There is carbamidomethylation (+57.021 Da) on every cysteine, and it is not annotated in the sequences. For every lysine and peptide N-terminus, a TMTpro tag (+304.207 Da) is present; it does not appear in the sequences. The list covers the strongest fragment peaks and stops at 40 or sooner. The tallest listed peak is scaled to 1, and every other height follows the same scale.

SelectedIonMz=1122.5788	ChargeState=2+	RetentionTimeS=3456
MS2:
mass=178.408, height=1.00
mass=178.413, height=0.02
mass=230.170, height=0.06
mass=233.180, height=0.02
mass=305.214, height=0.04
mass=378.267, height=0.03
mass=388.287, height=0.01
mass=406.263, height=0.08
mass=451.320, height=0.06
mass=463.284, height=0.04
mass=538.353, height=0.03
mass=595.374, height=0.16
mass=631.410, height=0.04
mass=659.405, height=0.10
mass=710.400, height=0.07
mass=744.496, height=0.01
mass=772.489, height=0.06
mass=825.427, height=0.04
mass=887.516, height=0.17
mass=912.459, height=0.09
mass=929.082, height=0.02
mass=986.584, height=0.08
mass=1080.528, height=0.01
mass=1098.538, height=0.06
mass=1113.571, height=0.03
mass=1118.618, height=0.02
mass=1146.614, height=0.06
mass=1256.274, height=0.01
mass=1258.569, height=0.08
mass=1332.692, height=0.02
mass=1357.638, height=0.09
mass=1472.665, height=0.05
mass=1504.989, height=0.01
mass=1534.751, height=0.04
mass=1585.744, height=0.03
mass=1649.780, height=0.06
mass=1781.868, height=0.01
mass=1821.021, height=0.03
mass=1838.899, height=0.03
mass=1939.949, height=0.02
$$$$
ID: TGPVLDVCWSDDGSK
Match confidence: 0.99
Mods: only the fixed ones; Formula: C85[13C]14H156N20[15N]4O32S; From protein: mRNA export factor RAE1 (RAE1, P78406); Protein positions: 86-100; Species: Homo sapiens; Neutral mass: 2243.143 Da; Cleavage: one end was not made by the enzyme
Fragment matches: b6 at 887.516 | y3 at 595.374 | b4 at 659.405 | y9 at 1357.638 | y6 at 912.459 | y8 at 1258.569 | b1 at 406.263 | b7 at 986.584 | y4 at 710.400 | b12 at 1649.780 | b5 at 772.489 | y7 at 1098.538 | b8 at 1146.614 | y1 at 451.320 | y10 at 1472.665 | intact tag at 305.214 | a4 at 631.410 | y5 at 825.427 | b2 at 463.284 | b11 at 1534.751 | precursor-H2O^2+ at 1113.571 | y11 at 1585.744 | y14 at 1838.899 | a1 at 378.267 | y2 at 538.353 | b9 at 1332.692 | a8 at 1118.618 | a5 at 744.496 | y7-H2O at 1080.528 | y13 at 1781.868

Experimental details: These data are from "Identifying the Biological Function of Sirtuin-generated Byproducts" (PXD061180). Sample species: Homo sapiens. Sample details: strain: HCT116; material: cell lysate; extract: soluble fraction after 48-58 °C heat gradient; multiplexed treatments: water control, O-acetyl-ADP-ribose, ADP-ribose, nicotinamide, NAD, AMP (1 mM each). Proteolysis was carried out with trypsin. Instrument = Orbitrap Fusion Lumos; fragmentation = HCD.